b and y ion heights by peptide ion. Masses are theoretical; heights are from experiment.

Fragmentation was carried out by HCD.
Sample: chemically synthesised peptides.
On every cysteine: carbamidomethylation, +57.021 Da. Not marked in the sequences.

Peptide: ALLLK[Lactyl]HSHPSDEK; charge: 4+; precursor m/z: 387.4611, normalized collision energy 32
147.113 / 100.0 y1
276.155 / 91.8 y2
454.905 / 89.9 y11+++
568.770 / 83.1 y9++
575.267 / 42.2 y5
625.312 / 37.5 y10++
417.211 / 34.0 y10+++
185.128 / 32.8 b2
468.712 / 28.4 y8++
288.137 / 27.8 y5++
799.358 / 25.2 y7
681.854 / 14.3 y11++
391.182 / 14.1 y3
936.417 / 10.8 y8
712.326 / 10.3 y6
379.516 / 9.4 y9+++
478.214 / 7.8 y4
298.213 / 5.7 b3
400.183 / 5.0 y7++
492.600 / 2.7 y12+++
835.504 / 1.2 b7

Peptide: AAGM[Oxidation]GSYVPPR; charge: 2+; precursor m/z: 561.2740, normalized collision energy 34
175.119 / 100.0 y1
369.224 / 22.1 y3
143.081 / 15.8 b2
775.410 / 13.5 y7
718.388 / 7.4 y6
468.293 / 3.9 y4
200.103 / 3.2 b3
272.172 / 3.0 y2
631.356 / 2.9 y5
347.138 / 2.4 b4

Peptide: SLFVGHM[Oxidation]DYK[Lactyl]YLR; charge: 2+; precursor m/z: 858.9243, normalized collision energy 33
348.192 / 100.0 b3
201.123 / 93.2 b2
175.119 / 86.9 y1
929.473 / 66.1 y6
814.446 / 58.2 y5
1076.508 / 40.6 y7
1270.589 / 37.2 y9
607.287 / 36.5 y8++
1369.657 / 20.6 y10
288.203 / 20.3 y2
685.332 / 20.1 y10++
1213.567 / 18.4 y8
451.266 / 18.2 y3

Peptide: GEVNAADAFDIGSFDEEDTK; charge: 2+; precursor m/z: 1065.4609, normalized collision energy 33
1027.422 / 100.0 y9
187.071 / 45.0 b2
1255.532 / 44.0 y11
621.273 / 38.2 y5
1140.505 / 36.7 y10
1402.601 / 33.8 y12
492.230 / 31.0 y4
471.220 / 29.7 b5
363.187 / 29.7 y3
736.300 / 26.5 y6
248.160 / 25.7 y2
1588.665 / 25.5 y14
286.140 / 23.3 b3
883.368 / 18.3 y7
1473.638 / 17.4 y13
147.113 / 17.0 y1
970.400 / 16.0 y8

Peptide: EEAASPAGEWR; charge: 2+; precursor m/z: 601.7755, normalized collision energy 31
715.352 / 100.0 y6
802.384 / 66.7 y7
175.119 / 55.5 y1
358.180 / 41.3 y6++
944.458 / 40.4 y9
259.092 / 29.6 b2
618.299 / 28.1 y5
873.421 / 27.6 y8
361.198 / 20.4 y2
547.262 / 19.2 y4
330.130 / 16.6 b3
401.696 / 12.3 y7++
488.199 / 9.5 b5
1073.501 / 9.2 y10
401.167 / 6.8 b4
585.251 / 3.1 b6
842.353 / 2.9 b9
490.241 / 2.2 y3
437.214 / 0.7 y8++
713.310 / 0.4 b8

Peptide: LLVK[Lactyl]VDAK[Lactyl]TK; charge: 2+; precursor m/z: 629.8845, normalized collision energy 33
733.409 / 100.0 y6
227.175 / 86.4 b2
933.525 / 79.5 y7
1032.594 / 70.9 y8
634.341 / 56.3 y5
519.314 / 31.8 y4
147.113 / 21.0 y1
248.160 / 15.9 y2
448.277 / 15.3 y3
467.266 / 13.3 y7++
516.800 / 12.4 y8++
526.360 / 6.6 b4
326.244 / 5.0 b3
1145.678 / 3.6 y9

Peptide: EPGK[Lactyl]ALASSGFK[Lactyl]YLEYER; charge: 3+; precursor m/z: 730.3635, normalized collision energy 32
175.119 / 100.0 y1
872.415 / 93.2 y6
709.352 / 73.0 y5
596.267 / 60.6 y4
467.225 / 47.2 y3
284.124 / 40.7 b3
227.103 / 26.8 b2
304.162 / 21.0 y2
682.330 / 20.1 y10++
1317.668 / 17.4 b12
1072.531 / 16.8 y7
555.277 / 15.9 b5
1117.552 / 13.6 b11
1219.599 / 12.2 y8
668.361 / 11.5 b6
610.303 / 10.1 y8++
826.430 / 10.0 b8
739.398 / 9.6 b7
953.483 / 8.1 y15++
559.280 / 6.8 b11++
370.203 / 5.9 b7++
981.994 / 3.7 y16++
659.338 / 3.1 b12++

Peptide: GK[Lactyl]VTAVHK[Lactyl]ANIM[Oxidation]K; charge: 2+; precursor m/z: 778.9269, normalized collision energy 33
258.145 / 100.0 b2
929.487 / 33.2 y7
1200.641 / 31.7 y10
357.213 / 30.1 b3
294.148 / 24.0 y2
1150.621 / 21.9 b10
1263.706 / 18.2 b11
965.541 / 15.6 b8
1036.579 / 14.4 b9
1028.556 / 14.3 y8
792.428 / 13.8 y6
529.298 / 13.7 b5
592.312 / 13.6 y5
1299.709 / 13.5 y11
600.824 / 12.9 y10++
1099.593 / 11.8 y9
147.113 / 11.2 y1
765.425 / 10.5 b7
521.275 / 9.3 y4
650.358 / 9.1 y11++
407.232 / 7.2 y3
628.366 / 6.8 b6
632.356 / 6.2 b11++
575.814 / 5.4 b10++
1410.741 / 4.3 b12
514.781 / 4.0 y8++
458.261 / 3.5 b4
465.247 / 3.1 y7++
550.300 / 2.2 y9++
518.793 / 1.7 b9++

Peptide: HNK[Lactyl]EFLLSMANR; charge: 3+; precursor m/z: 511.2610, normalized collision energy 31
578.271 / 100.0 y5
728.336 / 56.7 b5
691.356 / 42.9 y6
581.268 / 41.2 b4
841.420 / 36.5 b6
360.199 / 31.5 y3
491.239 / 26.6 y4
175.119 / 15.2 y1
452.225 / 12.0 b3
291.138 / 9.8 b4++
364.672 / 9.0 b5++
252.109 / 7.7 b2
804.440 / 6.5 y7
289.162 / 5.3 y2
954.504 / 3.9 b7
421.214 / 3.8 b6++
521.272 / 3.6 b8++
246.123 / 2.1 y4++
1041.536 / 1.8 b8
226.616 / 1.5 b3++
346.181 / 1.3 y6++
289.639 / 1.1 y5++
477.756 / 1.0 b7++
951.508 / 0.5 y8
476.258 / 0.2 y8++
402.723 / 0.2 y7++

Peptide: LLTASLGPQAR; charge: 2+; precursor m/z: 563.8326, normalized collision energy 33
900.490 / 100.0 y9
528.289 / 71.9 y5
728.405 / 62.5 y7
175.119 / 55.4 y1
799.442 / 43.1 y8
227.175 / 42.9 b2
641.373 / 26.0 y6
471.267 / 21.4 y4
328.223 / 9.2 b3
1013.574 / 8.2 y10
486.292 / 6.9 b5
246.156 / 4.2 y2
753.451 / 3.1 b8

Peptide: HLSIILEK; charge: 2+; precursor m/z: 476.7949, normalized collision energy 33
251.150 / 100.0 b2
147.113 / 68.7 y1
564.350 / 59.5 b5
702.440 / 59.3 y6
451.266 / 40.4 b4
389.239 / 33.9 y3
276.155 / 29.9 y2
815.524 / 29.2 y7
338.182 / 23.9 b3
677.434 / 20.7 b6
502.324 / 15.8 y4
806.477 / 5.2 b7
615.408 / 4.5 y5

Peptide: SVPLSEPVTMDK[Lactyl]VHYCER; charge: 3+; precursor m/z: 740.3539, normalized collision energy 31
175.119 / 100.0 y1
284.160 / 31.4 b3
484.277 / 11.7 b5
589.767 / 9.9 y8++
958.450 / 9.0 b16++
627.255 / 5.9 y4
304.162 / 5.0 y2
613.319 / 4.6 b6
232.600 / 1.3 y3++

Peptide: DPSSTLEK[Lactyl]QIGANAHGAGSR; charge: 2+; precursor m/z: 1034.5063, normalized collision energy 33
175.119 / 100.0 y1
897.429 / 23.9 y10
1138.571 / 20.8 y12
1010.513 / 16.9 y11
447.231 / 15.1 y5
1338.687 / 14.1 y13
730.325 / 9.6 b7
262.151 / 8.7 y2
300.119 / 8.5 b3